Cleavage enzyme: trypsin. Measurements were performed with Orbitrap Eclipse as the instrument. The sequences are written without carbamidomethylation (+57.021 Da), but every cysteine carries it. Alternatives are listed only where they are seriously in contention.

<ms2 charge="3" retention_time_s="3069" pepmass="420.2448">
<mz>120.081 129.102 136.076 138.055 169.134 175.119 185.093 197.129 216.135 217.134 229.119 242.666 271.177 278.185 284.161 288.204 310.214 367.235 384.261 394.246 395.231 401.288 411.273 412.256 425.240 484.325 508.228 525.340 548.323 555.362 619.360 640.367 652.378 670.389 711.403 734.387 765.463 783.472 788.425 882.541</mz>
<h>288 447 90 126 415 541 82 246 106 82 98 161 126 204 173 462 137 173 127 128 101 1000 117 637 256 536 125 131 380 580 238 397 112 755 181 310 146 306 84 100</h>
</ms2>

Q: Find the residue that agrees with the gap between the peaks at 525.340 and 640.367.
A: Between the peaks lies a gap of 115.027, matching aspartate (D), for which the residue mass is 115.027.

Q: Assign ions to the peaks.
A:
- y3, 401.288
- y6-CH4SO, 670.389
- b4, 412.256
- y5-CH4SO, 555.362
- y1, 175.119
- y4-CH4SO, 484.325
- y2, 288.204
- internal-PV-CO, 169.134
- b6, 640.367
- y4, 548.323
- y6, 734.387
- y7-CH4SO, 783.472
- internal-PVLD, 425.240
- internal-PV, 197.129
- y5, 619.360
- b7, 711.403
- internal-SPV, 284.161
- internal-PVL, 310.214
- b5, 525.340
- b4-H2O, 394.246
- y3-NH3, 384.261
- y2-NH3, 271.177
- b2, 216.135
- b4-NH3, 395.231
- y8-CH4SO, 882.541
- internal-LD, 229.119
- internal-SP, 185.093

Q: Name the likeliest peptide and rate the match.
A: KSPVLDAM(ox)LLR
Probability correct: 0.99

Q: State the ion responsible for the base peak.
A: What appears at m/z 401.288 is y3, namely the last 3 residues (LLR), charge 1+.